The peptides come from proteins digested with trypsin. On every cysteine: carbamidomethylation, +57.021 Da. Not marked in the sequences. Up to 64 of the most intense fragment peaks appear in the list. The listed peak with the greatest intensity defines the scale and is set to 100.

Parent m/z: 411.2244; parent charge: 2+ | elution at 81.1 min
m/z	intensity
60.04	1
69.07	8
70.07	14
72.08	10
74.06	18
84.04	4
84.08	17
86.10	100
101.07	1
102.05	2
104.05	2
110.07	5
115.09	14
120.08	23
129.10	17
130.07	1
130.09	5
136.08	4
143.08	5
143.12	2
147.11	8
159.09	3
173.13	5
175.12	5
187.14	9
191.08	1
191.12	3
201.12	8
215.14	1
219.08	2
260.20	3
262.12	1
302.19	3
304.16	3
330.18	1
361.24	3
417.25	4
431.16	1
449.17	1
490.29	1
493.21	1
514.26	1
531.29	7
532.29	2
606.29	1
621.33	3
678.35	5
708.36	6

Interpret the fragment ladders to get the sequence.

A neutral mass of 820.434 Da follows from the precursor at m/z 411.2244 with charge 2+.

y ions in order from the C-terminus, measured from water plus a proton (19.018):
y1 147.11: +128.09 = K
y2 260.20: +113.09 = L/I
y3 361.24: +101.04 = T
y4 490.29: +129.05 = E
y5 621.33: +131.04 = M
y6 708.36: +87.03 = S
Taking the last y ion from MH+ leaves 113.08 = L/I

The peptide matched here is ISMETLK; its mass is calculated as 820.436 Da. The ladders do not distinguish L from I.

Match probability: 0.99
Assigned peaks: immonium L/I (86.10); immonium T (74.06); y1-H2O (129.10); immonium K-NH3 (84.08); internal TL-CO (187.14); y1 (147.11); b2 (201.12); y6 (708.36); a2 (173.13); y1-NH3 (130.09); immonium E-H2O (84.04); y2 (260.20); y5 (621.33); y3 (361.24); immonium M (104.05); internal SM (219.08); immonium E (102.05); internal TL (215.14); immonium S (60.04); internal SM-CO (191.08); y4 (490.29); internal SMET (449.17)